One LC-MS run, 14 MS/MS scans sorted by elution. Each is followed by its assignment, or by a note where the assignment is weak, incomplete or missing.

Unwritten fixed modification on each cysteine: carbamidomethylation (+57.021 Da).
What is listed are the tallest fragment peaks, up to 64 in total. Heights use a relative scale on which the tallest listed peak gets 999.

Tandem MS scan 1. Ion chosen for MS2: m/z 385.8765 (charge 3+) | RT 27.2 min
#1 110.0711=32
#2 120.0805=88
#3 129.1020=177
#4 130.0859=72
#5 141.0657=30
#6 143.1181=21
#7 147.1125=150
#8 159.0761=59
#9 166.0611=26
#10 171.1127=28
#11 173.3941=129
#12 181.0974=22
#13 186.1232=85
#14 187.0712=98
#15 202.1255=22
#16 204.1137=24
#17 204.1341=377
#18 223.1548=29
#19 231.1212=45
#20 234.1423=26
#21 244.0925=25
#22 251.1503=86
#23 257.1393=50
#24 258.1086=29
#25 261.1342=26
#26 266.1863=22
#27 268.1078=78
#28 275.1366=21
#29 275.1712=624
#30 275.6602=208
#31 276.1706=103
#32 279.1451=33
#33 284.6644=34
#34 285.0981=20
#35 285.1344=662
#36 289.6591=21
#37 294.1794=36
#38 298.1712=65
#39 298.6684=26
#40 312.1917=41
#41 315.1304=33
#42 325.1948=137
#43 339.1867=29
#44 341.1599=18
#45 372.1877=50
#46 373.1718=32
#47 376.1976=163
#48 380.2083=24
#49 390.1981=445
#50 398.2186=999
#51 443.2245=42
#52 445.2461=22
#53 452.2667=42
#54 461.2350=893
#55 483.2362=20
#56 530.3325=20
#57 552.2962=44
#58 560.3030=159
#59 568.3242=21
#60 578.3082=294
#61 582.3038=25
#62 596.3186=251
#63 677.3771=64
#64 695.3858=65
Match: FHLPTVADAGK
Conf.: confident
Explained intensity: 81%; Protein's organism: Ferrimicrobium acidiphilum
Peaks accounted for:
147.1125 y1 +K
204.1341 y2 +G
275.1712 y3 +A
390.1981 y4 +D
461.2350 y5 +A
231.1212 y5++
560.3030 y6 +V
285.1344 b2 +FH
398.2186 b3 +L
596.3186 b5 +PT
695.3858 b6 +V
129.1020 y1-H2O
130.0859 y1-NH3
186.1232 y2-H2O
372.1877 y4-H2O
373.1718 y4-NH3
443.2245 y5-H2O
578.3082 b5-H2O
289.6591 b5-H2O++
677.3771 b6-H2O
257.1393 a2
568.3242 a5
143.1181 int(VA-CO)
159.0761 int(AD-CO)
171.1127 int(VA)
187.0712 int(AD)
223.1548 int(HL-CO)
244.0925 int(DAG)
251.1503 int(HL)
258.1086 int(ADA)
294.1794 int(LPT-H2O)
312.1917 int(LPT)
315.1304 int(ADAG)
110.0711 imm H
120.0805 imm F

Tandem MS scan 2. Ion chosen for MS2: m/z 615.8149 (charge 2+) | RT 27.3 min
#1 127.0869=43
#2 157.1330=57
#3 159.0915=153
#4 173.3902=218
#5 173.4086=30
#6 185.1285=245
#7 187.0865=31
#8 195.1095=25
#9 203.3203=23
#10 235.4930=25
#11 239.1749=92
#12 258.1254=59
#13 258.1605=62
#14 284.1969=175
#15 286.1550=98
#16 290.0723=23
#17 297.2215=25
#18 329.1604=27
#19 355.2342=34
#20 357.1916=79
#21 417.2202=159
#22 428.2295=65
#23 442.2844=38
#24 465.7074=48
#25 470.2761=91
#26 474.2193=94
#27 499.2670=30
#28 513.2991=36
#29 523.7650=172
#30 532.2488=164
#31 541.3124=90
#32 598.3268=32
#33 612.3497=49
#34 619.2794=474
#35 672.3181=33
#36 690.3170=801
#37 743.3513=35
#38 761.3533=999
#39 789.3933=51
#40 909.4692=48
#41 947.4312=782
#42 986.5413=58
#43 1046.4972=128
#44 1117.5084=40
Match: LAVWAASN[Deamidated]GNAR
Conf.: confident
Explained intensity: 82%; Protein's organism: Ferrimicrobium acidiphilum
Peaks accounted for:
417.2202 y4
532.2488 y5 +N[Deamidated]
619.2794 y6 +S
690.3170 y7 +A
761.3533 y8 +A
947.4312 y9 +W
474.2193 y9++
1046.4972 y10 +V
185.1285 b2 +LA
284.1969 b3 +V
470.2761 b4 +W
541.3124 b5 +A
612.3497 b6 +A
465.7074 y9-NH3++
157.1330 a2
442.2844 a4
258.1254 int(WA)
258.1605 int(VW-CO)
286.1550 int(VW)
329.1604 int(WAA)
357.1916 int(AVW)
428.2295 int(AVWA)
159.0915 imm W

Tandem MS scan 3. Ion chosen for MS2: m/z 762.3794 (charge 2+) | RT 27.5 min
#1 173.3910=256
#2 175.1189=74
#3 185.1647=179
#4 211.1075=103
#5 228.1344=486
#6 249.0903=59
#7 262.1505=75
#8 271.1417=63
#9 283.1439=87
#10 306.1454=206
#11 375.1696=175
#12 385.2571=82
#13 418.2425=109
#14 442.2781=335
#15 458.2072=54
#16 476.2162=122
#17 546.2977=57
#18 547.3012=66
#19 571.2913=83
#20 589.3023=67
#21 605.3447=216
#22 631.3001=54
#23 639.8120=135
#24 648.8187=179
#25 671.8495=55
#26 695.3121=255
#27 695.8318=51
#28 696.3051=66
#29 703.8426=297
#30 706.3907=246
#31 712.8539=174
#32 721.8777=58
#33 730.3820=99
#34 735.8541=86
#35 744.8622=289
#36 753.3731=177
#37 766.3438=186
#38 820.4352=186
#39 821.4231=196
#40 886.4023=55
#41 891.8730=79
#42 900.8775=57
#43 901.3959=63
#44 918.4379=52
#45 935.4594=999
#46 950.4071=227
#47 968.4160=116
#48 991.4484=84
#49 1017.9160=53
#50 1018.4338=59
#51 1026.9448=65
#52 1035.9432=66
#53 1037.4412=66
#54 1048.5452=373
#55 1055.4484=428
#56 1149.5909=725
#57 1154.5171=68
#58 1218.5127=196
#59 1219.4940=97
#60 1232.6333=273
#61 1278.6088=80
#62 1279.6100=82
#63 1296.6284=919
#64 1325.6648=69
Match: VQM[Oxidation]TLNN[Deamidated]TYGPLR
Conf.: tentative
Other contenders: VQM[Oxidation]TLN[Deamidated]NTYGPLR [tentative]
Protein's organism: Ferrimicrobium acidiphilum
Peaks accounted for, assuming the first:
175.1189 y1 +R
385.2571 y3 +PL
442.2781 y4 +G
605.3447 y5 +Y
706.3907 y6 +T
821.4231 y7 +N[Deamidated]
935.4594 y8 +N
1048.5452 y9 +L
1149.5909 y10 +T
1296.6284 y11 +M[Oxidation]
648.8187 y11++
712.8539 y12++ +Q
228.1344 b2 +VQ
375.1696 b3 +M[Oxidation]
476.2162 b4 +T
589.3023 b5 +L
918.4379 y8-NH3
1232.6333 y11-CH4SO
1278.6088 y11-H2O
1279.6100 y11-NH3
639.8120 y11-H2O++
703.8426 y12-H2O++
211.1075 b2-NH3
458.2072 b4-H2O
571.2913 b5-H2O
730.3820 prec-CH4SO++
753.3731 prec-H2O++
249.0903 int(M[Oxidation]T)

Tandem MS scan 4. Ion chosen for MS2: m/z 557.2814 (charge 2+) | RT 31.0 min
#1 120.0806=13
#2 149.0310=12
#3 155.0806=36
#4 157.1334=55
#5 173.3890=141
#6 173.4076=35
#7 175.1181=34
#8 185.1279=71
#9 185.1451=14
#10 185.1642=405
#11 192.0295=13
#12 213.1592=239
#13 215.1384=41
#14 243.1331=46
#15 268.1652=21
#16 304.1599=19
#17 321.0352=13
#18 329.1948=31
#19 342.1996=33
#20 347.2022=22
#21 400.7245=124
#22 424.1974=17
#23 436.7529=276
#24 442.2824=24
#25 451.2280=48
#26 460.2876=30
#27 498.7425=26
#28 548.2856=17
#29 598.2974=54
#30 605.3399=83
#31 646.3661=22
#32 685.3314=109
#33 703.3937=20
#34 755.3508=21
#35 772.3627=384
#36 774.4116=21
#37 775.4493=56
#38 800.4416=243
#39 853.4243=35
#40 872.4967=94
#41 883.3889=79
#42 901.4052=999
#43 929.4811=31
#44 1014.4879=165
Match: VLESSFFER
Conf.: confident
Explained intensity: 63%; Protein's organism: Ferrimicrobium acidiphilum
Peaks accounted for:
175.1181 y1 +R
304.1599 y2 +E
451.2280 y3 +F
598.2974 y4 +F
685.3314 y5 +S
772.3627 y6 +S
901.4052 y7 +E
1014.4879 y8 +L
213.1592 b2 +VL
342.1996 b3 +E
883.3889 y7-H2O
498.7425 y8-H2O++
185.1642 a2
215.1384 int(LE-CO)
243.1331 int(LE)
120.0806 imm F

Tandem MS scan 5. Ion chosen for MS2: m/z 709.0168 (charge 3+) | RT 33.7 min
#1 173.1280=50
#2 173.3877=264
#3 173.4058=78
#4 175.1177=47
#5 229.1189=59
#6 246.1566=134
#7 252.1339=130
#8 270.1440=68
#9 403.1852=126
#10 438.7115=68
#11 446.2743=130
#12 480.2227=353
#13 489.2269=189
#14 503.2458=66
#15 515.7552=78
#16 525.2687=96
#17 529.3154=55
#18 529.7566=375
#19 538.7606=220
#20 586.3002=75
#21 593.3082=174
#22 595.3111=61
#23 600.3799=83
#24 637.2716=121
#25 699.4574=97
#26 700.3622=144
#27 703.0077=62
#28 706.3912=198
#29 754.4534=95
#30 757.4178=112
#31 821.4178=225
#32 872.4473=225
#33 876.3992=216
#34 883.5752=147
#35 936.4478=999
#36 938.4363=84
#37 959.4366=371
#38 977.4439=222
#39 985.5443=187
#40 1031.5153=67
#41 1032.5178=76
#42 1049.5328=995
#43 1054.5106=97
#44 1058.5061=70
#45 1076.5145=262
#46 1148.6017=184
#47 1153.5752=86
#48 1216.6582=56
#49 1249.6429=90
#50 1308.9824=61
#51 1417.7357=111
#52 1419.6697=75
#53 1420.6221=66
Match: GHGAGAGEAPATVLN[Deamidated]DIM[Oxidation]TVAR
Conf.: confident
Explained intensity: 80%; Protein's organism: Ferrimicrobium acidiphilum
Peaks accounted for:
175.1177 y1 +R
246.1566 y2 +A
446.2743 y4 +TV
593.3082 y5 +M[Oxidation]
706.3912 y6 +I
821.4178 y7 +D
936.4478 y8 +N[Deamidated]
1049.5328 y9 +L
525.2687 y9++
1148.6017 y10 +V
1249.6429 y11 +T
1417.7357 y13 +PA
637.2716 b8
403.1852 b10++ +AP
876.3992 b11 +A
977.4439 b12 +T
489.2269 b12++
1076.5145 b13 +V
538.7606 b13++
595.3111 b14++ +L
1419.6697 b16 +N[Deamidated]D
757.4178 y7-CH4SO
872.4473 y8-CH4SO
1031.5153 y9-H2O
1032.5178 y9-NH3
700.3622 y13-H2O++
959.4366 b12-H2O
480.2227 b12-H2O++
1058.5061 b13-H2O
529.7566 b13-H2O++
586.3002 b14-H2O++
703.0077 prec-H2O+++
229.1189 int(LN[Deamidated])
252.1339 int(PAT-H2O)
270.1440 int(PAT)

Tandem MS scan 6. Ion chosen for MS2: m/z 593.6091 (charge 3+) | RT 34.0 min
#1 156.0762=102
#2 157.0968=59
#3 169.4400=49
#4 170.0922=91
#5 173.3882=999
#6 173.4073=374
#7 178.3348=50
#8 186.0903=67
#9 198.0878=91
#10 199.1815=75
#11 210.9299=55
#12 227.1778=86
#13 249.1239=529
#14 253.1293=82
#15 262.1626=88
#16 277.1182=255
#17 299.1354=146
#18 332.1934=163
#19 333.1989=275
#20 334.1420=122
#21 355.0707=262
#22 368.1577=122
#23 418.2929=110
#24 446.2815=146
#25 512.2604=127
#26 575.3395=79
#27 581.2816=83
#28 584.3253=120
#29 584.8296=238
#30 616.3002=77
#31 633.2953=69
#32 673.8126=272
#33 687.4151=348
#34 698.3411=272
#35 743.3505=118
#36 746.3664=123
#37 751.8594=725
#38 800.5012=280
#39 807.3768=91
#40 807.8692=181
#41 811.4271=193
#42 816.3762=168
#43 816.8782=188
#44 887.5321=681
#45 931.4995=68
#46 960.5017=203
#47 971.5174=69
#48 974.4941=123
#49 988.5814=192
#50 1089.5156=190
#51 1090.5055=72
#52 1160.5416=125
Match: FEGVDAADYLWNNKH
Conf.: confident
Explained intensity: 38%; Protein's organism: Ferrimicrobium acidiphilum
Peaks accounted for:
156.0762 y1 +H
512.2604 y4 +NNK
698.3411 y5 +W
811.4271 y6 +L
974.4941 y7 +Y
1089.5156 y8 +D
616.3002 y10++ +AA
673.8126 y11++ +D
751.8594 y13++ +GV
816.3762 y14++ +E
277.1182 b2 +FE
334.1420 b3 +G
743.3505 y13-NH3++
807.3768 y14-H2O++
807.8692 y14-NH3++
249.1239 a2
816.8782 y14++ M+1

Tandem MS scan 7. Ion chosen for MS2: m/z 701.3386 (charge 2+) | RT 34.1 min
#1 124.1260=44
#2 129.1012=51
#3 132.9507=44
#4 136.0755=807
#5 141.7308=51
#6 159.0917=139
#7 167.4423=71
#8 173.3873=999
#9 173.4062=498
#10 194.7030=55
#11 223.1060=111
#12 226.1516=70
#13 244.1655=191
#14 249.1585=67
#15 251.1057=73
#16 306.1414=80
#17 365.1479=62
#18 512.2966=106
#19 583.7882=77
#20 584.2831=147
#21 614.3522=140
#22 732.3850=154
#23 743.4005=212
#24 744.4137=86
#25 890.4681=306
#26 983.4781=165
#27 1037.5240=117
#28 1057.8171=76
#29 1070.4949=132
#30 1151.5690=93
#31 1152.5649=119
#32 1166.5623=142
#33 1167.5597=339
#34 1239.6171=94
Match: YSNFFELQQ[Deamidated]PK
Conf.: tentative
Other contenders: YSNFFELQ[Deamidated]QPK [tentative]
Protein's organism: Ferrimicrobium acidiphilum
Peaks accounted for, assuming the first:
244.1655 y2 +PK
614.3522 y5 +LQQ[Deamidated]
743.4005 y6 +E
890.4681 y7 +F
1037.5240 y8 +F
1151.5690 y9 +N
251.1057 b2 +YS
365.1479 b3 +N
129.1012 y1-H2O
223.1060 a2
136.0755 imm Y
1152.5649 y9 M+1

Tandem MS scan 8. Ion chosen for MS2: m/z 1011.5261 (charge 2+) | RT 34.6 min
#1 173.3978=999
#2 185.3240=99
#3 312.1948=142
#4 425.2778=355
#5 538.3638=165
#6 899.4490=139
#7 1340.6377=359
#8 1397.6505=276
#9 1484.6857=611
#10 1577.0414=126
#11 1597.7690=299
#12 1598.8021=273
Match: TPLIISGPSQQ[Deamidated]SPELYYK
Conf.: tentative
Other contenders: TPLIISGPSQ[Deamidated]QSPELYYK [doubtful]
Protein's organism: Ferrimicrobium acidiphilum
Peaks accounted for, assuming the first:
899.4490 y7
1340.6377 y11
1397.6505 y12 +G
1484.6857 y13 +S
1597.7690 y14 +I
312.1948 b3 +TPL
425.2778 b4 +I
538.3638 b5 +I

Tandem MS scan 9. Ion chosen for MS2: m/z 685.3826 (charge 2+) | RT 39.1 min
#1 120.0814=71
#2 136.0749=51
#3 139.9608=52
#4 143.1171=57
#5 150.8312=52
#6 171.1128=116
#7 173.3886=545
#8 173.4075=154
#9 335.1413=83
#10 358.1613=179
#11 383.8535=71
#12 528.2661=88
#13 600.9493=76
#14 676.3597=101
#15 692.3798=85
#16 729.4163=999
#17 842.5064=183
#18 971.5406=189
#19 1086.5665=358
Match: GLLDELPVADVTK
Conf.: fairly confident
Explained intensity: 57%; Protein's organism: Ferrimicrobium acidiphilum
Peaks accounted for:
729.4163 y7
971.5406 y9 +EL
1086.5665 y10 +D
171.1128 b2 +GL
528.2661 b5 +LDE
143.1171 a2
358.1613 int(LDE)

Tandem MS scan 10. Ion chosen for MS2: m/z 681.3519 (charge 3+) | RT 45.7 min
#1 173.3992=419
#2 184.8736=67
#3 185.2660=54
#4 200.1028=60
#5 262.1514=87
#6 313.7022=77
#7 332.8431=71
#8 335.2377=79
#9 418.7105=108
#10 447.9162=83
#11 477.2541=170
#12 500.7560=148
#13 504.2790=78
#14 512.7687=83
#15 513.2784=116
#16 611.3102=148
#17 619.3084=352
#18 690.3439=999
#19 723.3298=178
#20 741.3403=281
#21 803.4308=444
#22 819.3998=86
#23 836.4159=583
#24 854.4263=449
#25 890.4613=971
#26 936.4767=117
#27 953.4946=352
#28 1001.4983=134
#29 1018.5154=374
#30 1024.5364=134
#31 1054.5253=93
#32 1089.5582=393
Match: NPELDATLVAQSIADQ[Deamidated]ISR
Conf.: fairly confident
Explained intensity: 79%; Protein's organism: Ferrimicrobium acidiphilum
Peaks accounted for:
262.1514 y2 +SR
504.2790 y4 +Q[Deamidated]I
619.3084 y5 +D
690.3439 y6 +A
803.4308 y7 +I
890.4613 y8 +S
1018.5154 y9 +Q
1089.5582 y10 +A
741.3403 b7
854.4263 b8 +L
953.4946 b9 +V
1024.5364 b10 +A
1001.4983 y9-NH3
500.7560 y9-H2O++
723.3298 b7-H2O
836.4159 b8-H2O
936.4767 b9-NH3
200.1028 int(AQ)

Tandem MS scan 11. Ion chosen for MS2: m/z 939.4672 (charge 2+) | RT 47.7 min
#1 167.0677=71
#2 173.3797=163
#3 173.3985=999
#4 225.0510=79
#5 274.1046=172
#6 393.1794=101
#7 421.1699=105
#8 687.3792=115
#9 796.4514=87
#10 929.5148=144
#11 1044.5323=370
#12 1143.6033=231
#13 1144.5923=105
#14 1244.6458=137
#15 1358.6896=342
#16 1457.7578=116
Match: SADFVNTVN[Deamidated]EIAAAVAER
Conf.: fairly confident
Explained intensity: 55%; Protein's organism: Ferrimicrobium acidiphilum
Peaks accounted for:
687.3792 y7
929.5148 y9 +EI
1044.5323 y10 +N[Deamidated]
1143.6033 y11 +V
1244.6458 y12 +T
1358.6896 y13 +N
1457.7578 y14 +V
274.1046 b3 +SAD
421.1699 b4 +F
393.1794 a4

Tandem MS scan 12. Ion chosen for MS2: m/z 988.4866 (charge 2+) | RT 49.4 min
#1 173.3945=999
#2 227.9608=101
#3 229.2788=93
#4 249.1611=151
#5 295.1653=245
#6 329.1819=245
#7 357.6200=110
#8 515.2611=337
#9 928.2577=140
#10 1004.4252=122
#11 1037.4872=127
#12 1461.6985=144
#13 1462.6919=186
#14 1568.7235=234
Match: SLQWPVAEDGSDSPVLYL
Conf.: tentative
Peaks accounted for:
295.1653 y2 +YL
1461.6985 y14
329.1819 b3 +SLQ
515.2611 b4 +W
1568.7235 b15
1462.6919 y14 M+1

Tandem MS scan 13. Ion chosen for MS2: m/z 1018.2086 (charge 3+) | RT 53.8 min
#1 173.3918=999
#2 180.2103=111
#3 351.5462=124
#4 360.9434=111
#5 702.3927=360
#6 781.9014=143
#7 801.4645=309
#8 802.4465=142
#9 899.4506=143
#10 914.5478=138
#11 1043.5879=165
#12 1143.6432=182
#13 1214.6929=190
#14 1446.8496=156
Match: ITPADVAHLQNSVTDYLATQLVPW[Dioxidation]LVR
Conf.: doubtful
Peaks accounted for:
702.3927 y5
801.4645 y6 +V
914.5478 y7 +L
1143.6432 y9 +TQ
1214.6929 y10 +A
781.9014 b15++

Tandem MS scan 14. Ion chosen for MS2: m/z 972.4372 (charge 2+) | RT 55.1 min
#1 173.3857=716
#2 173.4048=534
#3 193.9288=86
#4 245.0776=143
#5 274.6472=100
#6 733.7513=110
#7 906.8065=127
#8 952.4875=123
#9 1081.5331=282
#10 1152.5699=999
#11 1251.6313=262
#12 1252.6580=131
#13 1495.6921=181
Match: DEGFDEVAEW[Dioxidation]FEVLAR
Conf.: doubtful
Peaks accounted for:
952.4875 y7
1081.5331 y8 +E
1152.5699 y9 +A
1251.6313 y10 +V
1495.6921 y12 +DE
245.0776 b2 +DE

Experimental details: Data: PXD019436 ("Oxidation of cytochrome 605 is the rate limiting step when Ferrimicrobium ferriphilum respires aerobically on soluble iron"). Species sampled: Ferrimicrobium acidiphilum DSM 19497. The sample: run type: fraction series; strain: DSM 19497; material: cells; fraction: basic reverse phase fraction 10. Digest: trypsin. Precursors were fragmented using HCD; instrument: Orbitrap Fusion.